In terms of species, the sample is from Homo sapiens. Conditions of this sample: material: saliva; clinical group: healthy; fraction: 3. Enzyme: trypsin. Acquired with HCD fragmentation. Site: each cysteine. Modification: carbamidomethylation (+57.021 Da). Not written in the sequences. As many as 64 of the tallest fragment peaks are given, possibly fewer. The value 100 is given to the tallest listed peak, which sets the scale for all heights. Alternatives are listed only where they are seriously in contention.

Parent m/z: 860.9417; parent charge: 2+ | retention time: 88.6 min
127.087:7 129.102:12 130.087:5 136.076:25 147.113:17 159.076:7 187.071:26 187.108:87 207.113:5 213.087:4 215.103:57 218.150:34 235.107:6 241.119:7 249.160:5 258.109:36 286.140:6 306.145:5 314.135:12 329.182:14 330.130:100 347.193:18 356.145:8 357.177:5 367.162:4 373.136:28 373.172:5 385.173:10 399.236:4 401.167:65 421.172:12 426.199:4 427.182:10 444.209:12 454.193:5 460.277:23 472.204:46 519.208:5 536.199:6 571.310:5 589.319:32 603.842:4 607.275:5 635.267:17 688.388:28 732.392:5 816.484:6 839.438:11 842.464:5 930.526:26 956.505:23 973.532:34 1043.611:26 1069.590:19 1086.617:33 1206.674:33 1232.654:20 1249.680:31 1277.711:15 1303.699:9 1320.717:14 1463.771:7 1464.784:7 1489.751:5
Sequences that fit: {"DVDAAYLNK(carb)VELEAK": 0.99}
Mods: carbamylation on K9 | Molecular formula: C75H121N19O27 | Calculated mass: 1719.8679 Da | Bond coverage: 12 of 14 | Organism: Homo sapiens | Measured neutral mass: 1719.869 Da
Ions assigned:
147.113 → y1
218.150 → y2
347.193 → y3
460.277 → y4
589.319 → y5
688.388 → y6
973.532 → y8
1086.617 → y9
1249.680 → y10
1320.717 → y11
215.103 → b2
330.130 → b3
401.167 → b4
472.204 → b5
635.267 → b6
129.102 → y1-H2O
130.087 → y1-NH3
329.182 → y3-H2O
571.310 → y5-H2O
842.464 → y7-NH3
956.505 → y8-NH3
1069.590 → y9-NH3
1232.654 → y10-NH3
1303.699 → y11-NH3
1489.751 → y13-NH3
454.193 → b5-H2O
187.108 → a2
373.172 → a4
444.209 → a5
607.275 → a6
159.076 → internal DA-CO
187.071 → internal DA
207.113 → internal AY-CO
235.107 → internal AY
258.109 → internal DAA
286.140 → internal VDA
306.145 → internal AAY
357.177 → internal VDAA
399.236 → internal LNK(carb)
421.172 → internal DAAY
136.076 → Y immonium